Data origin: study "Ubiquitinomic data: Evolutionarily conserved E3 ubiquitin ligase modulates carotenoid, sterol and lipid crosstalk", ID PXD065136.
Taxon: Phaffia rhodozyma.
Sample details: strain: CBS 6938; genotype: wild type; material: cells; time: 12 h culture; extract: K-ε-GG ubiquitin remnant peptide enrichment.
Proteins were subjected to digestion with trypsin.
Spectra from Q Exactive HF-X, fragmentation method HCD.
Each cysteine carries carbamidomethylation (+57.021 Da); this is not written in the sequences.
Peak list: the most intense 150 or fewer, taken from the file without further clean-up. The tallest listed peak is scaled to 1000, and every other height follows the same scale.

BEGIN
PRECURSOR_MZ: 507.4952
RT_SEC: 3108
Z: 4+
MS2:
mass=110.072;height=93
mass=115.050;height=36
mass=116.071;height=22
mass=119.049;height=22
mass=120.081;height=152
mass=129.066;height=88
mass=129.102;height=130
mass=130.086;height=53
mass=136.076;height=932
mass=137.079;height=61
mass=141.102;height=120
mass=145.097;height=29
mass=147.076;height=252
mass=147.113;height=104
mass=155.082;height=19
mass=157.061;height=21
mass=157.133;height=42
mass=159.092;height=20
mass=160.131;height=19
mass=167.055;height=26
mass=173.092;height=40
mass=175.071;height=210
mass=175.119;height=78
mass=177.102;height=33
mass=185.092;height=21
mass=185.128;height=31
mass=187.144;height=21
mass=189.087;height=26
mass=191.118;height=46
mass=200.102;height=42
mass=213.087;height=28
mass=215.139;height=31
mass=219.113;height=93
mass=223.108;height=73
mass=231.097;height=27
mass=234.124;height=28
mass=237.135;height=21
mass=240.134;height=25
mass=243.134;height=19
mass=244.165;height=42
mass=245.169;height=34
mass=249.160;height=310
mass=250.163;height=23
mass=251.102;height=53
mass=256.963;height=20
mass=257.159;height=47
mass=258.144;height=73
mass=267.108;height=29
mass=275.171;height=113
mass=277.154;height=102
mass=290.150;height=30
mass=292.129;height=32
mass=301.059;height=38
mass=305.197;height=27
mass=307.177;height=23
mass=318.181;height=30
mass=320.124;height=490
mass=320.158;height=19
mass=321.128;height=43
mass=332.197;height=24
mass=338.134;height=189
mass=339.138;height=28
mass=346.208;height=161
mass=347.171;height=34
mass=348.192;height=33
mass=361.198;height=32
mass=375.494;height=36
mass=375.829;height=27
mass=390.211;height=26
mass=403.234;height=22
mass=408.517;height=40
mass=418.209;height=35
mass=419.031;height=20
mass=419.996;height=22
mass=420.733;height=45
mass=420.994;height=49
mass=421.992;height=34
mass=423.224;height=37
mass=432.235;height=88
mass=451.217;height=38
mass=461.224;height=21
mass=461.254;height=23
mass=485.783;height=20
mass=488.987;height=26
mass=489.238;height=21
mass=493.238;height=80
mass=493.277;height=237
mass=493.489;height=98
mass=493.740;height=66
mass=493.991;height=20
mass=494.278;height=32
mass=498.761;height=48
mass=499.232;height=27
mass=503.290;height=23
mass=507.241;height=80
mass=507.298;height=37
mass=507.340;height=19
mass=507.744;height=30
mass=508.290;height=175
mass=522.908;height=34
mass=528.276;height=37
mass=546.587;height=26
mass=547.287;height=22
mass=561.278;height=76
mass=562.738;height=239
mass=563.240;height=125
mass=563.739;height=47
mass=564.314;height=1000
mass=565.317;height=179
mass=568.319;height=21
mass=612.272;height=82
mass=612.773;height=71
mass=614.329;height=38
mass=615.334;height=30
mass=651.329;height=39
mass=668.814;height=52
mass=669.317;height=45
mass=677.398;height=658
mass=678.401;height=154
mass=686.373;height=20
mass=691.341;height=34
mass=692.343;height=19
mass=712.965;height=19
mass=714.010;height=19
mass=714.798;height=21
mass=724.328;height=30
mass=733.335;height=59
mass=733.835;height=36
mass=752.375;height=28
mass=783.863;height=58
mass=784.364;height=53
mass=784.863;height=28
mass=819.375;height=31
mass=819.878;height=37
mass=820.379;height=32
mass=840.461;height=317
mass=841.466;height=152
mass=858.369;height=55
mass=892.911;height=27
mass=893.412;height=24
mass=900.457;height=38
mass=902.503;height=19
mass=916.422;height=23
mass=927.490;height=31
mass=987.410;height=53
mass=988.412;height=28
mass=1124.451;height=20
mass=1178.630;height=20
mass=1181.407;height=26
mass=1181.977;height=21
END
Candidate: K[+114.0429]FATEIVHECHEAWR
Reliability: near certain
Mods: a diglycine remnant of ubiquitin on K1 | Chemical formula: C89H131N27O26S | Theoretical neutral mass: 2025.9479 Da | Mass error: +1.9 ppm | Matched intensity: 18% | Organism: Phaffia rhodozyma | Precursor neutral mass: 2025.952 Da | Stretches of unproven order: C10-H11
Interpreted peaks: y8^2+ = 562.74 | immonium F = 120.08 | y8^2+ isotope = 563.24 | immonium H = 110.07 | y3 = 432.24 | y9^2+ = 612.27 | y1 = 175.12 | y4 = 561.28 | y9^2+ isotope = 612.77 | y11^2+ = 733.34 | y12^2+ = 783.86 | y6 = 858.37 | y12^2+ isotope = 784.36 | y7 = 987.41 | y10^2+ = 668.81 | y8^2+ 2nd isotope = 563.74 | y10^2+ isotope = 669.32 | y9^3+ = 408.52 | y13^2+ isotope = 819.88 | y8^3+ = 375.49 | y11^2+ isotope = 733.84 | b5 = 691.34 | y12^3+ = 522.91 | y2 = 361.20 | y13^2+ 2nd isotope = 820.38 | y13^2+ = 819.38 | y11-H2O^2+ = 724.33 | y7 isotope = 988.41 | y12^2+ 2nd isotope = 784.86 | y8^3+ isotope = 375.83 | y14^2+ = 892.91 | b2 = 390.21 | y13^3+ = 546.59 | y14^2+ isotope = 893.41 | b3 = 461.25 | immonium W = 159.09 | b5 isotope = 692.34
Further peaks fit a co-eluting peptide: SSYIAFAQK/2 at m/z 507.77, with y1 = 147.11 | b2 = 175.07 | y2 = 275.17 | b3 = 338.13 | y3 = 346.21 | b4 = 451.22 | y4 = 493.28 | y5 = 564.31 | y6 = 677.40 | y7 = 840.46 | y8 = 927.49